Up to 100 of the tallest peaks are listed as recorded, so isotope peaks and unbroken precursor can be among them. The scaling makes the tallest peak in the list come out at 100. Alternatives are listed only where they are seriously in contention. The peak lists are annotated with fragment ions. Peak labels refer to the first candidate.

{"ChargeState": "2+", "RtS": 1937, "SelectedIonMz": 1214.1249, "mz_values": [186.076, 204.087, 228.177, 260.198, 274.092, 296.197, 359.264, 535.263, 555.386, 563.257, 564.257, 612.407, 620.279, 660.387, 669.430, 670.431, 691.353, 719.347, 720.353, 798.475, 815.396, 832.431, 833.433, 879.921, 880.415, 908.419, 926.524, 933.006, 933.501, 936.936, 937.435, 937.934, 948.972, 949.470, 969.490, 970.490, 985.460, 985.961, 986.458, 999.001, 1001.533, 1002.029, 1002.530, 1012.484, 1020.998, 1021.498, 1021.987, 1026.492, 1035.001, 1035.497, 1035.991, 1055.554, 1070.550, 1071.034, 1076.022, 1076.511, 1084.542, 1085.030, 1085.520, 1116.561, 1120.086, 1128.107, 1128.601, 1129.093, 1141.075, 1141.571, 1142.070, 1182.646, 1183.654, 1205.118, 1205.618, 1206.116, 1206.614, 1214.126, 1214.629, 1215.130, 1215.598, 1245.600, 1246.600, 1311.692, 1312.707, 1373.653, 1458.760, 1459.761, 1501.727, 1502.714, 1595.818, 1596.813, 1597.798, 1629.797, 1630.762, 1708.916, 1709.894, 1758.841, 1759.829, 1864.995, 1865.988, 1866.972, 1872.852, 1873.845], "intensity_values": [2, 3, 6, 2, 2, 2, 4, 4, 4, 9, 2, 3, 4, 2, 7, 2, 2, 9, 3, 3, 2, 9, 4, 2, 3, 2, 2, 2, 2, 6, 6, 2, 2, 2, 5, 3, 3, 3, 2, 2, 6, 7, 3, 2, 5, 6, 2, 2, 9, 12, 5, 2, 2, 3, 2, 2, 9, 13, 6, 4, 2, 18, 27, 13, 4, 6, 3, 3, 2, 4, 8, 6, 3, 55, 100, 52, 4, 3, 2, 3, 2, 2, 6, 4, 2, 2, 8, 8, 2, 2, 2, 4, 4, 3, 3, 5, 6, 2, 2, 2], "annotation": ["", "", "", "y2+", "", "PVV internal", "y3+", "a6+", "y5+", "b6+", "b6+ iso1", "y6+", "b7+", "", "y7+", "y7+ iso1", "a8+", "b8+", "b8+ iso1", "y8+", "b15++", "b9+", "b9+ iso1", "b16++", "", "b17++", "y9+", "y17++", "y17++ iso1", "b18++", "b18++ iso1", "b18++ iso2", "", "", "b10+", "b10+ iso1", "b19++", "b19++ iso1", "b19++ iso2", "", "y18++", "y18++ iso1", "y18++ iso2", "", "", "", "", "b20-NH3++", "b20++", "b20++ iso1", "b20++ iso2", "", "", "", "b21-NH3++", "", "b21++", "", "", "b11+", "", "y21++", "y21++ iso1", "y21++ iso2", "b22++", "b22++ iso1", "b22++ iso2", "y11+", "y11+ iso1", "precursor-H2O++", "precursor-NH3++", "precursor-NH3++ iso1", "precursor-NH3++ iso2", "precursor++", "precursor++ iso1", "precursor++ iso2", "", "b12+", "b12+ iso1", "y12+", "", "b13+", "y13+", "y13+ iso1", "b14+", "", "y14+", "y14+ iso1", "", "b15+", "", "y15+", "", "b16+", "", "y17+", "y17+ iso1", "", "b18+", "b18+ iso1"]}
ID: GDGPVHGVIHFEQQQEGGPVVLK - near certain, 99%
PTMs: none | Chemical formula: C108H167N31O33 | Monoisotopic mass: 2426.2343 Da | Error: +0.4 ppm | Matched intensity: 86% | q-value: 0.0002 | Protein: Superoxide dismutase [Cu-Zn] (SOD1, P00443) | Location: 11-33 | Observed mass: 2426.235 Da

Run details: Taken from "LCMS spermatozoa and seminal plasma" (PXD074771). The biological material was derived from Equus caballus. Paired proteomic comparison of seminal plasma and spermatozoa fractions obtained from the same ejaculates of adult stallions. The aim is to compare abundance-based functional specialization between the two semen compartments. Conditions of this sample: material: seminal plasma. Cleaved with trypsin. The measurements used Q Exactive HF as the mass spectrometer and HCD for fragmentation.